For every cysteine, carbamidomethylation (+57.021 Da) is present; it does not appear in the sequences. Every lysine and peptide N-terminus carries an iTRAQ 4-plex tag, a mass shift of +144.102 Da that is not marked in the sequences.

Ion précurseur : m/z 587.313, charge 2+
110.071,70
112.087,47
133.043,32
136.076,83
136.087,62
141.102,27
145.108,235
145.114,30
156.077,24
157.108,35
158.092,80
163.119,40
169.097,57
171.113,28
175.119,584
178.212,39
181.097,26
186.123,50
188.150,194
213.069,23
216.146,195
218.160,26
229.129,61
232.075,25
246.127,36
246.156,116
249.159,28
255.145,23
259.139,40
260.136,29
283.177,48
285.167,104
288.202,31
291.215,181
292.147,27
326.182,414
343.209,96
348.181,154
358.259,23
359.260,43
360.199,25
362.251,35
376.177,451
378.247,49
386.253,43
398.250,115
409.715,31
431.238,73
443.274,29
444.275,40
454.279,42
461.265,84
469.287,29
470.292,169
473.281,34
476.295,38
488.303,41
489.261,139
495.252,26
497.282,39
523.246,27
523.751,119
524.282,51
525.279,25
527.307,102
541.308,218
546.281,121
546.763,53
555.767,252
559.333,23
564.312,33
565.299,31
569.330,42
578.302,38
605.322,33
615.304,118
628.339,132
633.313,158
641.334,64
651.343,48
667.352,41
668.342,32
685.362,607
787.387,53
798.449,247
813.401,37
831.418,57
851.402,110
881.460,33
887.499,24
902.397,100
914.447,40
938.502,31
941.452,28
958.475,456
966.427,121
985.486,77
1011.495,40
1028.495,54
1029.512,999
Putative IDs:
* ACIGSPTPAR, 99%
PTMs: only the fixed ones
Molecular formula: C46[13C]3H84N15[15N]O15S
Calculated mass: 1172.6094 Da
Bonds covered: 8 of 9
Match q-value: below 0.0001
Measured neutral mass: 1172.611 Da
Assigned peaks:
175.119 → y1 +R
246.156 → y2 +A
343.209 → y3 +P
541.308 → y5 +PT
628.339 → y6 +S
685.362 → y7 +G
798.449 → y8 +I
958.475 → y9 +C
216.146 → b1 +A
376.177 → b2 +C
489.261 → b3 +I
546.281 → b4 +G
633.313 → b5 +S
831.418 → b7 +PT
157.108 → y1-H2O
158.092 → y1-NH3
229.129 → y2-NH3
326.182 → y3-NH3
524.282 → y5-NH3
667.352 → y7-H2O
668.342 → y7-NH3
941.452 → y9-NH3
615.304 → b5-H2O
813.401 → b7-H2O
188.150 → a1
348.181 → a2
461.265 → a3
605.322 → a5
578.302 → prec-H2O²⁺
141.102 → int(PA-CO)
169.097 → int(PA)
171.113 → int(IG)
112.087 → imm(R-NH3)
133.043 → imm(C(cam))
145.108 → cleaved tag

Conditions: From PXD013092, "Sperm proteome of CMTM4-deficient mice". The analysed material came from Mus musculus. The sample: material: sperm; itraq mix: Cmtm4 knockout and wild type. Protease for the digest: trypsin. These spectra were measured on Q Exactive.